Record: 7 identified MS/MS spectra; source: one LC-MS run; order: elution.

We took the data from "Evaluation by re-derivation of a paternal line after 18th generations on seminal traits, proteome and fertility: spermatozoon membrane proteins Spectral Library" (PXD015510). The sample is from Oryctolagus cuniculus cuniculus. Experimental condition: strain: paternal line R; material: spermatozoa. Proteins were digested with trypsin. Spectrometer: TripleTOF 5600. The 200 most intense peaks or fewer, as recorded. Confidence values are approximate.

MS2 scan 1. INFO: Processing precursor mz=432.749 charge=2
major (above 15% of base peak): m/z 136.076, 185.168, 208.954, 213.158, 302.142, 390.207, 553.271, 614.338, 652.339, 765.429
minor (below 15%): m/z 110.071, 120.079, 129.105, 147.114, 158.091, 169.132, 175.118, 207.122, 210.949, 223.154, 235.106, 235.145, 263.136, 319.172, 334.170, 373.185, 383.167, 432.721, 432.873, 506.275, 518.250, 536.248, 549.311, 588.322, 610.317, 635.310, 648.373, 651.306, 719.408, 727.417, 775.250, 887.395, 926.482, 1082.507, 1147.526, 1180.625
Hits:
#1 VLVYAGSR [secure]
Elemental formula: C39H65N11O11; Organism: Oryctolagus cuniculus; Precursor neutral mass: 863.483 Da
Peak identities:
y1 +R 175.118
y3 +GS 319.172
y4 +A 390.207
y5 +Y 553.271
y6 +V 652.339
y7 +L 765.429
b2 +VL 213.158
y1-NH3 158.091
y3-NH3 302.142
y4-NH3 373.185
y5-NH3 536.248
y6-NH3 635.310
a2 185.168
int. YA 235.106
int. VY-CO 235.145
int. VY 263.136
Imm-Y 136.076

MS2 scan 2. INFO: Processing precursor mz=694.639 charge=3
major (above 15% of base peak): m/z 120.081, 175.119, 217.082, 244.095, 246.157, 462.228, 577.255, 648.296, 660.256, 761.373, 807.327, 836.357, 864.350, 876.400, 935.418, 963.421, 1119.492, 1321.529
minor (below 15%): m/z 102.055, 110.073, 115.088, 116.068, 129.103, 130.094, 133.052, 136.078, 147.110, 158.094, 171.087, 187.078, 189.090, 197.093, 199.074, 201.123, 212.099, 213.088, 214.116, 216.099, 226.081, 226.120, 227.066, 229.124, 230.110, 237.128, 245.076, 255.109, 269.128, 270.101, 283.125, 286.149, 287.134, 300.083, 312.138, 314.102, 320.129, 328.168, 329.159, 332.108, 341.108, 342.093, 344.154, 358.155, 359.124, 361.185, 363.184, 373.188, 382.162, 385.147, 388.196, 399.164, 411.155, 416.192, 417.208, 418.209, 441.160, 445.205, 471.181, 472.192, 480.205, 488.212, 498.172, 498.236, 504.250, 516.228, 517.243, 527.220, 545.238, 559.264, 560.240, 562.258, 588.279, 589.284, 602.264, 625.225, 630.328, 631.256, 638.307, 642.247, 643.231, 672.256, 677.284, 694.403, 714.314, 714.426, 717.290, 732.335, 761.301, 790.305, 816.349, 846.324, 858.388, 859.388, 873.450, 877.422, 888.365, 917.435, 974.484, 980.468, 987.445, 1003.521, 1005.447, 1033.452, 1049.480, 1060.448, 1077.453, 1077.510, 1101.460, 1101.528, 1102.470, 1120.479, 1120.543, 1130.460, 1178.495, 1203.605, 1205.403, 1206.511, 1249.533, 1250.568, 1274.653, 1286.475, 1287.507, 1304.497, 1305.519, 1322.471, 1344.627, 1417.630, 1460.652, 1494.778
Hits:
#1 GDRSEDFGVNEDLADTDAR [secure]
Elemental formula: C83H128N26O37; Organism: Oryctolagus cuniculus; Precursor neutral mass: 2080.895 Da
Peak identities:
y1 +R 175.119
y2 +A 246.157
y3 +D 361.185
y4 +T 462.228
y5 +D 577.255
y6 +A 648.296
y7 +L 761.373
y8 +D 876.400
y9 +E 1005.447
y10 +N 1119.492
y10++ 560.240
b3 +GDR 329.159
b4 +S 416.192
b5 +E 545.238
b6 +D 660.256
b7 +F 807.327
b8 +G 864.350
b9 +V 963.421
b10 +N 1077.453
b11 +E 1206.511
b12 +D 1321.529
y1-NH3 158.094
y3-NH3 344.154
y4-NH3 445.205
y6-NH3 631.256
y8-H2O 858.388
y9-H2O 987.445
y10-H2O 1101.460
y10-NH3 1102.470
b4-NH3 399.164
b5-H2O 527.220
b6-H2O 642.247
b6-NH3 643.231
b7-NH3 790.305
b8-H2O 846.324
b10-NH3 1060.448
b12-NH3 1304.497
a4 388.196
a8 836.357
a9 935.418
int. NE-CO 216.099
int. SE 217.082
int. NE-H2O 226.081
int. ED-H2O 227.066
int. NE 244.095
int. ED 245.076
int. SED 332.108
int. FGVN 418.209
int. DRSE 488.212
Imm-E 102.055
Imm-F 120.081
y8-H2O 13C 859.388

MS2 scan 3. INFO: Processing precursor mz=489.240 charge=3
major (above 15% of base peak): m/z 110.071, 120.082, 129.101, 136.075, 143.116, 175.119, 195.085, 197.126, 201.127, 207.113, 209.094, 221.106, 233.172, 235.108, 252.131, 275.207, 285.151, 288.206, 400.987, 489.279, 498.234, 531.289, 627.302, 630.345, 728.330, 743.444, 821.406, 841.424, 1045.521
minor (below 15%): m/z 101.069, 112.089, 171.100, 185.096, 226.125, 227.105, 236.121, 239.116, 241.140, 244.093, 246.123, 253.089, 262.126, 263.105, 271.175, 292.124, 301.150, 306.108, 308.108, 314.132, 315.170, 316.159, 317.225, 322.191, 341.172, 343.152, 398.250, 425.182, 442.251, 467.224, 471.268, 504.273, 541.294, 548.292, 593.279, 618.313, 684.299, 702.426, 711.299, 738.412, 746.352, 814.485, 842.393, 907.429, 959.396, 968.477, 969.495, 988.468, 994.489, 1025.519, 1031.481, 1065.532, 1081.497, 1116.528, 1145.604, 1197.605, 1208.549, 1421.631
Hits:
#1 VSAYGFITEGHER [secure]
Elemental formula: C65H96N18O21; Organism: Oryctolagus cuniculus; Precursor neutral mass: 1464.698 Da
Peak identities:
y1 +R 175.119
y4 +GHE 498.234
y6 +TE 728.330
y7 +I 841.424
y8 +F 988.468
y9 +G 1045.521
y10 +Y 1208.549
b9 968.477
y6-NH3 711.299
b8-H2O 821.406
Imm-H 110.071
Imm-F 120.082
Imm-Y 136.075

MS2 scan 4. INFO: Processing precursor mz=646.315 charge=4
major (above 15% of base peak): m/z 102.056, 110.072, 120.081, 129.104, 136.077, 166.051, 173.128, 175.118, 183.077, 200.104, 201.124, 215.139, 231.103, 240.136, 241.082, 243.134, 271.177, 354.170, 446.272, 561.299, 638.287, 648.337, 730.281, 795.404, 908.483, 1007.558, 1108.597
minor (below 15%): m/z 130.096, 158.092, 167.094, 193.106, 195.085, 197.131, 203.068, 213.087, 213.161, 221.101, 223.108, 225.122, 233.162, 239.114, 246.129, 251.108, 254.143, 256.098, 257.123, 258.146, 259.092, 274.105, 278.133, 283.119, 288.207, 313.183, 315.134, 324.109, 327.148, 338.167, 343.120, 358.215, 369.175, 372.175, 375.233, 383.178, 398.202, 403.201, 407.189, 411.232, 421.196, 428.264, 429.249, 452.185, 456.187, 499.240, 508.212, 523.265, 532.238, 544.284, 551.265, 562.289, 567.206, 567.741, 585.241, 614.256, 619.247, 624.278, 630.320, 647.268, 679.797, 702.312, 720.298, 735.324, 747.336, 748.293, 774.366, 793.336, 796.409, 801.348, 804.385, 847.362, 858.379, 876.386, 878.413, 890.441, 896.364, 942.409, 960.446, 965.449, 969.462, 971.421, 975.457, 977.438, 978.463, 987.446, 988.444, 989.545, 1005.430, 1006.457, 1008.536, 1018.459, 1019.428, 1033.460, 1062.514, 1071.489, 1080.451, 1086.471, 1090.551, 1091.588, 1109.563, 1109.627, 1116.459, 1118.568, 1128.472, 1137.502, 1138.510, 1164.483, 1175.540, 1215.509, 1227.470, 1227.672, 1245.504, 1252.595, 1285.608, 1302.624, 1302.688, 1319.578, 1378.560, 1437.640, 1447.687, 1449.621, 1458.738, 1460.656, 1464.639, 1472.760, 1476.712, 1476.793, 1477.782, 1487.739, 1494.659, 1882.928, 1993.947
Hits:
#1 AQLEEEKYDSSGHTVLFSDASLR [secure]
Elemental formula: C111H172N30O41; Organism: Oryctolagus cuniculus; Precursor neutral mass: 2581.231 Da
Peak identities:
y1 +R 175.118
y2 +L 288.207
y3 +S 375.233
y4 +A 446.272
y5 +D 561.299
y6 +S 648.337
y7 +F 795.404
y7++ 398.202
y8 +L 908.483
y9 +V 1007.558
y10 +T 1108.597
y12 +GH 1302.688
y17 1882.928
b2 +AQ 200.104
b3 +L 313.183
y1-NH3 158.092
y2-NH3 271.177
y3-NH3 358.215
y4-H2O 428.264
y4-NH3 429.249
y6-H2O 630.320
y9-H2O 989.545
y10-NH3 1091.588
y14-H2O 1458.738
y18-H2O 1993.947
y19-NH3++ 1062.514
b2-NH3 183.077
b10-H2O 1175.540
b12-H2O 1319.578
int. TV-CO 173.128
int. TV 201.124
int. DS 203.068
int. VL 213.161
int. LE-CO 215.139
int. HT-H2O 221.101
int. LE-H2O 225.122
int. HT 239.114
int. EK-H2O 240.136
int. EE-H2O 241.082
int. LE 243.134
int. EK 258.146
int. EE 259.092
int. SDA 274.105
int. LEE 372.175
int. KYD 407.189
Imm-E 102.056
Imm-H 110.072
Imm-F 120.081
Imm-Y 136.077
y7 13C 796.409

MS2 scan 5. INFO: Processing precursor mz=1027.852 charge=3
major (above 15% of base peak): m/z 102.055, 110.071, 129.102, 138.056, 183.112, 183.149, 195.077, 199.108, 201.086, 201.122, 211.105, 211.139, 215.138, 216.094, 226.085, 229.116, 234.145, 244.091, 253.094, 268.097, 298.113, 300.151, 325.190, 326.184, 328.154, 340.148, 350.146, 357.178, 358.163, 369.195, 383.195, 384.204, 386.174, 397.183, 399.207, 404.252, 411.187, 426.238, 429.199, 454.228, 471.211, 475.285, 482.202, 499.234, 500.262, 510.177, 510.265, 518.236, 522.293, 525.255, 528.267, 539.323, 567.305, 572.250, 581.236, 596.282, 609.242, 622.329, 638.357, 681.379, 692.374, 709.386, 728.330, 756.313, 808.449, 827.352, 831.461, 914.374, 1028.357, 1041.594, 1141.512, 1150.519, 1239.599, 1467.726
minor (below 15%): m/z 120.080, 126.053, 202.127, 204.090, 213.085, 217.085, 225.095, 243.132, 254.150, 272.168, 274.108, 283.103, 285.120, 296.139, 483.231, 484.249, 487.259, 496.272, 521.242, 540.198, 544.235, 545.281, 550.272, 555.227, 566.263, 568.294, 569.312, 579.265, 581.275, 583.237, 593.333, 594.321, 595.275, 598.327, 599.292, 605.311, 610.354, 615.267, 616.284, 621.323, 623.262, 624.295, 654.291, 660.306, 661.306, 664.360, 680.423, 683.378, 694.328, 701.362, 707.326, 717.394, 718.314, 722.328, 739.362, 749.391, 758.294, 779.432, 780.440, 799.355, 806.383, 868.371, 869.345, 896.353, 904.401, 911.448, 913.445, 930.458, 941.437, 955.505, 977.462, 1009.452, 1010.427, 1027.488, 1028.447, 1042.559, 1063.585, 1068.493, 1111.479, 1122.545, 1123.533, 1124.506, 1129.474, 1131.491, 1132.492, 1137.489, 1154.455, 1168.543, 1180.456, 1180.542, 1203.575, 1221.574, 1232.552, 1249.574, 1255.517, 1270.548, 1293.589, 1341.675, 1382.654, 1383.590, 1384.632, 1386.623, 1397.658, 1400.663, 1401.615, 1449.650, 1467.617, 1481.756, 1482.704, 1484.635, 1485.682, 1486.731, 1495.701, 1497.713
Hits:
#1 EVEAVIPDHC(+57.02)VFASNTSALPINEIAAVSK [probable]
Elemental formula: C135H217N35O45S; Organism: Oryctolagus cuniculus; Precursor neutral mass: 3080.534 Da
Peak identities:
y2 +SK 234.145
y4 +AV 404.252
y5 +A 475.285
y8 +NEI 831.461
y10 +PI 1041.594
b2 +EV 229.116
b3 +E 358.163
b4 +A 429.199
b5 +V 528.267
b10 1150.519
b11 +V 1249.574
y1-H2O 129.102
b2-H2O 211.105
b3-H2O 340.148
b4-H2O 411.187
b5-H2O 510.265
b11-H2O++ 616.284
a1 102.055
a2 201.122
int. PDH 350.146
int. INE 357.178
int. PINE 454.228
int. PDHC(+57.02) 510.177
int. HC(+57.02)VF 544.235
int. PDHC(+57.02)V 609.242
int. PDHC(+57.02)VF 756.313
Imm-H 110.071
Imm-F 120.080
a2 13C 202.127

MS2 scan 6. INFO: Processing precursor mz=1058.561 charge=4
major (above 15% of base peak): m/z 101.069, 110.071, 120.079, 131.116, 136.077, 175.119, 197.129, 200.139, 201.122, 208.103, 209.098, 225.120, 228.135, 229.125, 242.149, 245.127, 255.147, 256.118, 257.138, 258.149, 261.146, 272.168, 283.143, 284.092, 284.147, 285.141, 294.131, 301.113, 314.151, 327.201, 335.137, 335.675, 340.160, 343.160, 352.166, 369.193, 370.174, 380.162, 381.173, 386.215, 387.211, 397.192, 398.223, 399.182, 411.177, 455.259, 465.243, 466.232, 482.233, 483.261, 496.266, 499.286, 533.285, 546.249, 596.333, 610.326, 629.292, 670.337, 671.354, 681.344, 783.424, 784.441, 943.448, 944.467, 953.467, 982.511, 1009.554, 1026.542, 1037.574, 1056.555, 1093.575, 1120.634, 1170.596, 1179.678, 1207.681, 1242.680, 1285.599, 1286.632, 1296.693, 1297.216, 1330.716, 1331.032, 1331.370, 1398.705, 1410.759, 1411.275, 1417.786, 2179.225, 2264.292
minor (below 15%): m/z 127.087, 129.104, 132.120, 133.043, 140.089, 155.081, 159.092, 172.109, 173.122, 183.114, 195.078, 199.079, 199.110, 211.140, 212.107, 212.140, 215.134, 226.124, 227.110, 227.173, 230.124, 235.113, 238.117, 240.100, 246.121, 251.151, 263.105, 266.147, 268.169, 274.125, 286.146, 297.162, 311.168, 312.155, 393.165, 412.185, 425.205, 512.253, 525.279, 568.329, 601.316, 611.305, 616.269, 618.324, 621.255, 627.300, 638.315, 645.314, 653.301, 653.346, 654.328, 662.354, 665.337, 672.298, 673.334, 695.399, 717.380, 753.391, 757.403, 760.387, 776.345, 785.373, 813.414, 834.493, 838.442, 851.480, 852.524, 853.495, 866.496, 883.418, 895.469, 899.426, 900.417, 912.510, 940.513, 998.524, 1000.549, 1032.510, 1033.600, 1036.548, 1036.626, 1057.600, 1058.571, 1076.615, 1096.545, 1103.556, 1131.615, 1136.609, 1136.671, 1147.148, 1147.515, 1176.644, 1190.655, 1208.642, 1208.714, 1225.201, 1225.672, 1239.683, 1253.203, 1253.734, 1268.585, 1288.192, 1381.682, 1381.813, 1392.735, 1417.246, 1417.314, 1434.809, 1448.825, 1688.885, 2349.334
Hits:
#1 LQPGQSLLVRGEVAPSASRFIVNLGQDIDNLC(+57.02)LHFNPR [probable]
Elemental formula: C186H300N56O55S; Organism: Oryctolagus cuniculus; Precursor neutral mass: 4230.215 Da
Peak identities:
y1 +R 175.119
y2 +P 272.168
y3 +N 386.215
y4 +F 533.285
y5 +H 670.337
y5++ 335.675
y6 +L 783.424
y7 +C(+57.02) 943.448
y8 +L 1056.555
y9 +N 1170.596
y10 +D 1285.599
y11 +I 1398.705
y36+++ 1330.716
b2 +LQ 242.149
b6 611.305
b14 1448.825
b27++ 1417.246
y2-NH3 255.147
y3-NH3 369.193
y10-NH3 1268.585
y11-NH3 1381.682
y30-H2O++ 1688.885
b2-NH3 225.120
int. QPG 283.143
int. GQD 301.113
int. IVN 327.201
int. IDN 343.160
int. PGQS 370.174
Imm-H 110.071
Imm-F 120.079
Imm-C(cam) 133.043
int. QPG 13C 284.147

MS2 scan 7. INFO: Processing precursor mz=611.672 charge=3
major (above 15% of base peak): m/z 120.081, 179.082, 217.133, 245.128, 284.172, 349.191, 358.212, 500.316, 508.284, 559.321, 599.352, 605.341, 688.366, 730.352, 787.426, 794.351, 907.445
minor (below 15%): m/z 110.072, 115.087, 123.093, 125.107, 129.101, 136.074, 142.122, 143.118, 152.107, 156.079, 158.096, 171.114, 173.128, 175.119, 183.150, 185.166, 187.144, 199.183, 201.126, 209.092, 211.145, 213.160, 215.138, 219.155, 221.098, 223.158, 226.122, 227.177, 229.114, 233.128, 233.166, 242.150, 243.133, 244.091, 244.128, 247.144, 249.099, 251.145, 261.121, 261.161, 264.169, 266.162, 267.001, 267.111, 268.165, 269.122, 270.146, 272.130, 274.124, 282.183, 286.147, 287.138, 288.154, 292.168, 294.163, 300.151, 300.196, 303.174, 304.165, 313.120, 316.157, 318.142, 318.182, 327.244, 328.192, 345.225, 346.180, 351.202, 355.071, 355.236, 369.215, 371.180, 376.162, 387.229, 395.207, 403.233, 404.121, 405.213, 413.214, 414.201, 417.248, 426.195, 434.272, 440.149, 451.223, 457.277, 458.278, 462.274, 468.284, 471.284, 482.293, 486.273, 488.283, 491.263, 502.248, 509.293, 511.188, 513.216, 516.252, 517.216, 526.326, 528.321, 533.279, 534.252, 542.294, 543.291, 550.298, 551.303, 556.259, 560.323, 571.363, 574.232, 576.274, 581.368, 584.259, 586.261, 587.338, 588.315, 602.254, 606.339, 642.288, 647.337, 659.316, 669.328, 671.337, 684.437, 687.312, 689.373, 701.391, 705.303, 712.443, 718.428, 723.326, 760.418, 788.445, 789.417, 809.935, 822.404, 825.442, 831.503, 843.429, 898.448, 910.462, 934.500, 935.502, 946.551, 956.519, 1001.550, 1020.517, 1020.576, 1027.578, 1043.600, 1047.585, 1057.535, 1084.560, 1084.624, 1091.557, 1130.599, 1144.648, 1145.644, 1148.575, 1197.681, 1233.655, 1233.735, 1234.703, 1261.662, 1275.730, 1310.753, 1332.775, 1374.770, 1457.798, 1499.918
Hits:
#1 LTPFILGALIAM(+15.99)YEHK [secure]
Elemental formula: C87H137N19O22S; Organism: Oryctolagus cuniculus; Precursor neutral mass: 1831.994 Da
Peak identities:
y2 +HK 284.172
y3 +E 413.214
y4 +Y 576.274
y5 +M(+15.99) 723.326
y6 +A 794.351
y7 +I 907.445
y8 +L 1020.517
y9 +A 1091.557
y10 +G 1148.575
y11 +L 1261.662
y14++ +PFI 809.935
b2 +LT 215.138
y1-H2O 129.101
y2-H2O 266.162
y3-H2O 395.207
y5-CH4SO 659.316
y5-H2O 705.303
y6-CH4SO 730.352
y8-CH4SO 956.519
y8-NH3++ 502.248
y12-CH4SO 1310.753
a2 187.144
Imm-H 110.072
Imm-F 120.081
Imm-Y 136.074
Likely co-fragmented peptide: VLSSIVSSLDLLPYGLR [z=3] - y1 175.119, b2 213.160, y3 345.225, y4 508.284, y5 605.341, y6 718.428, b10 1001.550